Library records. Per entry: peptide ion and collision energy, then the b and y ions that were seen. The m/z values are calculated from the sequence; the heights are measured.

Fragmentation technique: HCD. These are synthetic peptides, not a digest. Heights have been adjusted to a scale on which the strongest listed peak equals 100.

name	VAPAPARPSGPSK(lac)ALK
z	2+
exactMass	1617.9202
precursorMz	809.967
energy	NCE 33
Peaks
(147.113, 14%) "y1"
(171.113, 9%) "b2"
(260.197, 16%) "y2"
(268.166, 8%) "b3"
(331.234, 9%) "y3"
(339.203, 5%) "b4"
(531.350, 1%) "y4"
(640.870, 20%) "y12^2"
(663.394, 3%) "b7"
(676.388, 3%) "y13^2"
(680.373, 3%) "b14^2"
(724.915, 100%) "y14^2"
(736.915, 2%) "b15^2"
(760.433, 22%) "y15^2"
(760.446, 22%) "b8"
(904.500, 2%) "b10"
(956.541, 11%) "y9"
(1088.585, 3%) "b12"
(1112.642, 2%) "y10"
(1183.679, 2%) "y11"
(1280.732, 28%) "y12"
(1288.701, 7%) "b13"
(1351.769, 7%) "y13"
(1359.738, 16%) "b14"
(1448.822, 14%) "y14"
(1472.822, 8%) "b15"

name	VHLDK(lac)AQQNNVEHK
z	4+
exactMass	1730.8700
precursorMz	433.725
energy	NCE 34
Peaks
(147.113, 23%) "y1"
(233.126, 4%) "b4^2"
(237.135, 100%) "b2"
(284.172, 43%) "y2"
(333.184, 8%) "b5^2"
(350.219, 42%) "b3"
(370.688, 3%) "y6^2"
(413.214, 22%) "y3"
(465.246, 30%) "b4"
(512.283, 14%) "y4"
(626.326, 12%) "y5"
(634.323, 2%) "y10^2"
(660.339, 3%) "b11^2"
(665.362, 35%) "b5"
(736.399, 11%) "b6"
(740.369, 17%) "y6"
(864.457, 5%) "b7"
(868.427, 5%) "y7"

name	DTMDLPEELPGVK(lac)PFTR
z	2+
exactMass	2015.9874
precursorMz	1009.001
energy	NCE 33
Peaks
(175.119, 5%) "y1"
(217.082, 17%) "b2"
(276.167, 1%) "y2"
(348.122, 7%) "b3"
(463.149, 27%) "b4"
(487.277, 4%) "y8^2"
(520.288, 24%) "y4"
(576.233, 5%) "b5"
(720.404, 14%) "y5"
(819.472, 2%) "y6"
(876.494, 6%) "y7"
(931.371, 5%) "b8"
(973.547, 100%) "y8"
(1044.455, 2%) "b9"
(1086.631, 16%) "y9"
(1215.673, 9%) "y10"
(1344.716, 5%) "y11"
(1441.769, 74%) "y12"
(1554.853, 2%) "y13"
(1669.880, 1%) "y14"

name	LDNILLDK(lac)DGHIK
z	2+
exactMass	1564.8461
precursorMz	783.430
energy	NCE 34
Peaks
(147.113, 5%) "y1"
(229.118, 3%) "b2"
(260.197, 2%) "y2"
(343.161, 100%) "b3"
(456.245, 26%) "b4"
(569.329, 1%) "b5"
(997.531, 60%) "y8"
(1110.615, 47%) "y9"
(1223.699, 41%) "y10"

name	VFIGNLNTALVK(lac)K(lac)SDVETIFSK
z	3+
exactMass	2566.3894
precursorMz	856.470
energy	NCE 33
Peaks
(147.113, 15%) "y1"
(234.145, 33%) "y2"
(247.144, 41%) "b2"
(298.176, 1%) "y5^2"
(360.228, 4%) "b3"
(381.213, 66%) "y3"
(417.250, 3%) "b4"
(494.297, 16%) "y4"
(531.293, 5%) "b5"
(595.345, 25%) "y5"
(613.319, 7%) "y10^2"
(644.377, 9%) "b6"
(713.377, 17%) "y11^2"
(724.388, 27%) "y6"
(758.420, 4%) "b7"
(762.911, 2%) "y12^2"
(823.456, 26%) "y7"
(859.467, 5%) "b8"
(930.504, 19%) "b9"
(938.483, 31%) "y8"
(1025.515, 100%) "y9"
(1043.588, 19%) "b10"
(1142.657, 18%) "b11"
(1225.631, 55%) "y10"
(1342.773, 7%) "b12"
(1425.747, 38%) "y11"
(1524.816, 11%) "y12"
(1637.900, 5%) "y13"

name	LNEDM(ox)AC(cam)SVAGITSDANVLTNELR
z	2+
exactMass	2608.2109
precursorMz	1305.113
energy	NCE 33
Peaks
(175.119, 40%) "y1"
(228.134, 7%) "b2"
(288.203, 27%) "y2"
(357.177, 10%) "b3"
(417.246, 10%) "y3"
(531.289, 15%) "y4"
(632.336, 32%) "y5"
(745.420, 43%) "y6"
(844.489, 11%) "y7"
(958.532, 11%) "y8"
(1029.569, 47%) "y9"
(1144.596, 14%) "y10"
(1231.628, 37%) "y11"
(1332.675, 100%) "y12"
(1445.759, 14%) "y13"
(1502.781, 91%) "y14"
(1573.818, 100%) "y15"
(1672.886, 15%) "y16"
(1759.918, 29%) "y17"